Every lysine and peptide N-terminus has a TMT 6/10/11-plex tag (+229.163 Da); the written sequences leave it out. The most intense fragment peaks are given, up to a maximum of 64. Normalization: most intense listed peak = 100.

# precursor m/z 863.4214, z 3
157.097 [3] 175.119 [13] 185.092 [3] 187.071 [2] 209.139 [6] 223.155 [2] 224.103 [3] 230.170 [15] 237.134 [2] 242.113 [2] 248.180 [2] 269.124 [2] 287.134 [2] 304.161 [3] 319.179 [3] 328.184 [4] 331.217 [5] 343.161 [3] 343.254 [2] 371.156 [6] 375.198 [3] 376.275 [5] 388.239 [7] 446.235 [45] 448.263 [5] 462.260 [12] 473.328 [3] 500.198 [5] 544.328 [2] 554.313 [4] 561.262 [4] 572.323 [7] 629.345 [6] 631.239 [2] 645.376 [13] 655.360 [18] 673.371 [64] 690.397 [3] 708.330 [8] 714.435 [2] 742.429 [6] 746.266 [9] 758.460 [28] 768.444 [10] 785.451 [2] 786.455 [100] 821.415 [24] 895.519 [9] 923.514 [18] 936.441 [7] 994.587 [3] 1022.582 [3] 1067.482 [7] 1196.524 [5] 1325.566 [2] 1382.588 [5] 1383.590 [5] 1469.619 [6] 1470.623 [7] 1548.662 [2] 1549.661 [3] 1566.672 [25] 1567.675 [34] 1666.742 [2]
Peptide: TGPSTLHVPSGEEMDIFDAAER (almost certain)
Chemical formula: C108[13C]4H175N28[15N]O39S | Intensity explained: 91% | Bonds covered: 20 of 21 | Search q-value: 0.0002 | Protein: Cytoplasmic aconitate hydratase (Irp-1A, Q9NFX3) | Residues: 750-771 | Neutral mass: 2587.242 Da | Residues whose order the peaks leave open: P3-S4
Labelled peaks: int PS-CO 157.097, y1 175.119, int PS 185.092, int GE 187.071, int HV-CO 209.139, int GPS-H2O 224.103, intact tag 230.170, int HV 237.134, int GPS 242.113, y2-NH3 287.134, y2 304.161, b1 331.217, int GPST 343.161, int PSGE 371.156, y3 375.198, b2 388.239, y4 446.235, b7^2 462.260, int PSGEE 500.198, a4 544.328, b4-H2O 554.313, y5 561.262, b4 572.323, int PSGEEM 631.239, a5 645.376, b5-H2O 655.360, b5 673.371, y6 708.330, a6 758.460, b6-H2O 768.444, b6 786.455, y7 821.415, a7 895.519, b7 923.514, y8 936.441, a8 994.587, b8 1022.582, y9 1067.482, y10 1196.524, y11 1325.566, y12 1382.588, y12 isotope 1383.590, y13 1469.619, y13 isotope 1470.623, y14-H2O 1548.662, y14-H2O isotope 1549.661, y14 1566.672, y14 isotope 1567.675

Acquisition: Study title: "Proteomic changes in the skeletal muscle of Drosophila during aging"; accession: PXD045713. Sample organism: Drosophila melanogaster. Recorded for this sample: run type: fraction series; strain: w1118; material: thorax (skeletal muscle), male; mixed conditions: age 1 week and 8 weeks; fraction: 8. enzyme=trypsin. Measured on Orbitrap Fusion (HCD).